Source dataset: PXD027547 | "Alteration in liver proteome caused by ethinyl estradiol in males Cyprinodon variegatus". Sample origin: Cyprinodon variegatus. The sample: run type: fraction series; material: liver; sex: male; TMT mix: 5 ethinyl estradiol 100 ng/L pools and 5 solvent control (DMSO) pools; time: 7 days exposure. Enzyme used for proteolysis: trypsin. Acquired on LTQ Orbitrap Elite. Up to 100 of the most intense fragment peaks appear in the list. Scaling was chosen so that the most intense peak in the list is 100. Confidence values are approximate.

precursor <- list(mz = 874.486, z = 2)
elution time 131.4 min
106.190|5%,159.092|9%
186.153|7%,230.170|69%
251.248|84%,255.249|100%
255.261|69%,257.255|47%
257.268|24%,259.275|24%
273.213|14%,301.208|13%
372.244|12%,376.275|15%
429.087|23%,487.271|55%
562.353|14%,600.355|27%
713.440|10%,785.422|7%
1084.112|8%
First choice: [+229.1629]-AADLLSEQEWK[+229.1629] [0.99]
Elemental formula: C73[13C]8H128N16[15N]2O24 | Matched intensity: 37% | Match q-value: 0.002 | Precursor neutral mass: 1746.957 Da
Labelled peaks:
376.275,y1
562.353,y2
301.208,b1
372.244,b2
487.271,b3
600.355,b4
713.440,b5
273.213,a1
159.092,Imm-W
230.170,cleaved tag